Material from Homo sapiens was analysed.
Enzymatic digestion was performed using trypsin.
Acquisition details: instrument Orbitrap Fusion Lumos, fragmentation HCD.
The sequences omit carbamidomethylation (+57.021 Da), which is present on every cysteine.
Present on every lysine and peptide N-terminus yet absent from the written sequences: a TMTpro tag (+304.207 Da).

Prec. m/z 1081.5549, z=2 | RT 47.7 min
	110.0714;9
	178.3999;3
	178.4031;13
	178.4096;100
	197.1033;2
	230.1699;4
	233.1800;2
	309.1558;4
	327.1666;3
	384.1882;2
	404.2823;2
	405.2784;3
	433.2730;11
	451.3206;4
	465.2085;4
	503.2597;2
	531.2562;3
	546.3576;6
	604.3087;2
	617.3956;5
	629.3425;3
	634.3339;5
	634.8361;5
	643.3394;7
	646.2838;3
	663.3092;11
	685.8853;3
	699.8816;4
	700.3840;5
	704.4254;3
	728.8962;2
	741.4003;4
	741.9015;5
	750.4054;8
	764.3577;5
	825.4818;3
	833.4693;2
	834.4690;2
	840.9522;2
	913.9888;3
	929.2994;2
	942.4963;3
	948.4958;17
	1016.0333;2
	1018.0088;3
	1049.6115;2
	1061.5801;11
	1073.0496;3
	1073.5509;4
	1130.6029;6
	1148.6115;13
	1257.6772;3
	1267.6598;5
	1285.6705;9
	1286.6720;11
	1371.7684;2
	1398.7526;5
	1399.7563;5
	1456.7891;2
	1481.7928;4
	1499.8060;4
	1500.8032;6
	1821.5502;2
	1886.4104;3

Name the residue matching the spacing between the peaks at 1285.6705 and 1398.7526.
Between the peaks lies a gap of 113.0821, matching leucine or isoleucine (L/I), for which the residue mass is 113.0841.

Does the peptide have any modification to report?
The answer is no.

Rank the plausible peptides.
#1 QLASEDISHITPTQGFN - 99%

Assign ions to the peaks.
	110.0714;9 imm H
	178.3999;3 unknown
	178.4031;13 unknown
	178.4096;100 unknown
	197.1033;2 unknown
	230.1699;4 unknown
	233.1800;2 unknown
	309.1558;4 int(PTQ-H2O)
	327.1666;3 int(PTQ)
	384.1882;2 int(PTQG)
	404.2823;2 unknown
	405.2784;3 a1
	433.2730;11 b1
	451.3206;4 unknown
	465.2085;4 y4
	503.2597;2 unknown
	531.2562;3 int(PTQGF)
	546.3576;6 b2
	604.3087;2 unknown
	617.3956;5 b3
	629.3425;3 unknown
	634.3339;5 b9-H2O 2+
	634.8361;5 b9-H2O 2+ isotope
	643.3394;7 b9 2+
	646.2838;3 y6-NH3
	663.3092;11 y6
	685.8853;3 unknown
	699.8816;4 b10 2+
	700.3840;5 b10 2+ isotope
	704.4254;3 b4
	728.8962;2 unknown
	741.4003;4 b11-H2O 2+
	741.9015;5 b11-H2O 2+ isotope
	750.4054;8 b11 2+
	764.3577;5 y7
	825.4818;3 unknown
	833.4693;2 b5
	834.4690;2 b5 isotope
	840.9522;2 unknown
	913.9888;3 unknown
	929.2994;2 unknown
	942.4963;3 unknown
	948.4958;17 b6
	1016.0333;2 unknown
	1018.0088;3 unknown
	1049.6115;2 unknown
	1061.5801;11 b7
	1073.0496;3 prec-NH3 2+
	1073.5509;4 prec-NH3 2+ isotope
	1130.6029;6 b8-H2O
	1148.6115;13 b8
	1257.6772;3 a9
	1267.6598;5 b9-H2O
	1285.6705;9 b9
	1286.6720;11 b9 isotope
	1371.7684;2 unknown
	1398.7526;5 b10
	1399.7563;5 b10 isotope
	1456.7891;2 unknown
	1481.7928;4 b11-H2O
	1499.8060;4 b11
	1500.8032;6 b11 isotope
	1821.5502;2 unknown
	1886.4104;3 unknown

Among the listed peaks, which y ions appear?
y4, y6 and y7.

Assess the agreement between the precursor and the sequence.
m/z (calc) = 1081.5561; error = -1.1 ppm.

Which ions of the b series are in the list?
b1, b2, b3, b4, b5, b6, b7, b8, b9, b10 and b11.